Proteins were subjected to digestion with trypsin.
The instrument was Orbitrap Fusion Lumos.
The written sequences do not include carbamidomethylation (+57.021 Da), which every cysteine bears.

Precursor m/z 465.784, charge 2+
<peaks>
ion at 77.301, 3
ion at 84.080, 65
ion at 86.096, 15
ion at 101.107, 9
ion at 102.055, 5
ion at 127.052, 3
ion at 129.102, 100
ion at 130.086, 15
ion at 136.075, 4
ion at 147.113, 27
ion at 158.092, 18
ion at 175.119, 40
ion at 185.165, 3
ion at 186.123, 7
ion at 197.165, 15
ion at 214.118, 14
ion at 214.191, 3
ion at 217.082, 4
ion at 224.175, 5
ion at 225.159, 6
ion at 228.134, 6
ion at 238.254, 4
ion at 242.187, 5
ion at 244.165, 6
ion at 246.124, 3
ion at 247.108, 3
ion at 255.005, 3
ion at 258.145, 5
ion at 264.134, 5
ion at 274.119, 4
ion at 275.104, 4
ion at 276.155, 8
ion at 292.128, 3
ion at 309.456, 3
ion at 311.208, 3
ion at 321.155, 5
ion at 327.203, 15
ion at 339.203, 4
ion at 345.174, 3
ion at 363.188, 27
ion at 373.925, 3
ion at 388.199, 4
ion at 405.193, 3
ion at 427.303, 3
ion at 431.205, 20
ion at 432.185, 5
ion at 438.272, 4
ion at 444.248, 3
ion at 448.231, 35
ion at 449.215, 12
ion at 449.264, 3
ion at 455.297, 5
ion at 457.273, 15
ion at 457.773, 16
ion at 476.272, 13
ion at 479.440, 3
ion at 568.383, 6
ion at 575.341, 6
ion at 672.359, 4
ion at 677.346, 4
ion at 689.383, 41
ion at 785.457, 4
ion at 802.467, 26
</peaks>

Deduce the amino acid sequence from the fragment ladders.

For precursor m/z 465.784 and charge 2+: neutral mass 929.553 Da.

y series (read from the C-terminus; start 19.018, water plus a proton):
y1 147.113: +128.095 = K
y2 276.155: +129.042 = E
y3 363.188: +87.033 = S
y4 476.272: +113.084 = L/I
y5 575.341: +99.069 = V
y6 689.383: +114.042 = N
y7 802.467: +113.084 = L/I
Whole peptide (MH+) minus the last y ion: 128.09 = K

The b ladder begins at 1.007 (a proton) and is read from the N-terminus:
b2 242.187: +241.180 = a gap consistent with K + L/I
b4 455.297: +213.110 = a gap consistent with G + R, or N + V
b5 568.383: +113.086 = L/I
Final b -> MH+ less water: 344.17 = unidentified residues

This spectrum was matched to KINVISEK, which has a computed mass of 929.555 Da. The ladders do not distinguish L from I.

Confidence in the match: confident
Peak identities: 84.080 is immonium K-NH3, 86.096 is immonium L/I, 101.107 is a1, 102.055 is immonium E, 129.102 is y1-H2O, 130.086 is y1-NH3, 147.113 is y1, 214.191 is a2, 224.175 is b2-H2O, 225.159 is b2-NH3, 242.187 is b2, 258.145 is y2-H2O, 276.155 is y2, 327.203 is internal INV, 339.203 is b3-NH3, 345.174 is y3-H2O, 363.188 is y3, 427.303 is a4, 438.272 is b4-NH3, 455.297 is b4, 457.273 is precursor-NH3^2, 457.773 is precursor-NH3^2 13C, 476.272 is y4, 568.383 is b5, 575.341 is y5, 672.359 is y6-NH3, 689.383 is y6, 802.467 is y7